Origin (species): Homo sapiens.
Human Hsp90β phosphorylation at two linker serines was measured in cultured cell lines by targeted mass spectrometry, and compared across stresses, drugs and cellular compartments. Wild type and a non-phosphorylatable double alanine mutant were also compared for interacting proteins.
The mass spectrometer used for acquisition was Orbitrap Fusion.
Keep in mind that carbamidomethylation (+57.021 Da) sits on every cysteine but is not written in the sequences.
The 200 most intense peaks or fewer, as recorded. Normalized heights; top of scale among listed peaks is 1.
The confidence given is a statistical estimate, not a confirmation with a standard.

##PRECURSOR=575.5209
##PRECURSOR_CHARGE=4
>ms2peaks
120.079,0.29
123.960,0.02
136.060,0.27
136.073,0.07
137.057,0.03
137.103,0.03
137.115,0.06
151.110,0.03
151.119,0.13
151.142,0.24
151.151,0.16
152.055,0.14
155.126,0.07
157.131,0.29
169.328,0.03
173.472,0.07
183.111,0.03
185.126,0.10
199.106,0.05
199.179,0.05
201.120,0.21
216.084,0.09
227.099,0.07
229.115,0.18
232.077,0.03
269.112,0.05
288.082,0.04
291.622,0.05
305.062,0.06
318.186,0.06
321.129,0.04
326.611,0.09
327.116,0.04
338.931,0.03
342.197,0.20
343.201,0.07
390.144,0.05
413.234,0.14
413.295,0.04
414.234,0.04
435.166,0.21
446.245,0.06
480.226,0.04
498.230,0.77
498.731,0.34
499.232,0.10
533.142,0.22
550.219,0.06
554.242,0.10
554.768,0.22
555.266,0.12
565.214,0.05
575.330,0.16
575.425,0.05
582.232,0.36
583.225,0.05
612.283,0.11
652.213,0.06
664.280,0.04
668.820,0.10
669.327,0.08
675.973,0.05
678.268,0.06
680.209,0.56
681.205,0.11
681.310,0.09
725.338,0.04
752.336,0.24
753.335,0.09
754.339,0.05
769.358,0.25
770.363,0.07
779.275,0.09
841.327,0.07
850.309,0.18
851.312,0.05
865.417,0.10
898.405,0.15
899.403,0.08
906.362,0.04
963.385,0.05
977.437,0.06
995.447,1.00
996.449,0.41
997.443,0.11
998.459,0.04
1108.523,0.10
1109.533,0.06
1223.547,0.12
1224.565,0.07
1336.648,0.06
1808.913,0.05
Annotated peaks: immonium F 120.079, immonium Y 136.073, y1-H2O 137.115, y1 155.126, internal AI-CO 157.131, internal AI 185.126, internal PE-CO 199.106, internal LD-CO 201.120, internal PE 227.099, internal LD 229.115, b5-H3PO4(2+) 291.622, b2 305.062, y2 318.186, b3-H3PO4 321.129, internal ILD 342.197, internal ILD 13C 343.201, b6(2+) 390.144, internal AILD 413.234, internal AILD 13C 414.234, b4-H3PO4 435.166, y3 446.245, y8(2+) 498.230, y8(2+) 13C 498.731, y8(2+) 13C2 499.232, b4 533.142, internal PEGEH 550.219, y9(2+) 554.768, y9(2+) 13C 555.266, b5-H3PO4 582.232, y10(2+) 612.283, a5 652.213, y11(2+) 668.820, y11(2+) 13C 669.327, internal PEGEHQ 678.268, b5 680.209, b5 13C 681.205, b6-H3PO4 681.310, b7-H3PO4 752.336, b7-H3PO4 13C 753.335, b7-H3PO4 13C2 754.339, y6 769.358, y6 13C 770.363, b6 779.275, b7 850.309, b7 13C 851.312, b8-H3PO4 865.417, y7 898.405, y7 13C 899.403, b8 963.385, y8-H2O 977.437, y8 995.447, y8 13C 996.449, y8 13C2 997.443, y8 13C3 998.459, y9 1108.523, y9 13C 1109.533, y10 1223.547, y10 13C 1224.565, y11 1336.648
Rank 1: S[Phospho]HNNFVAILDLPEGEHQYK[Label:13C(6)15N(2)] (prob. 99%)
Mass error: -0.7 ppm
Explained intensity: 79%
Organism: Homo sapiens
Order taken from the database: S1-H2, G14-H16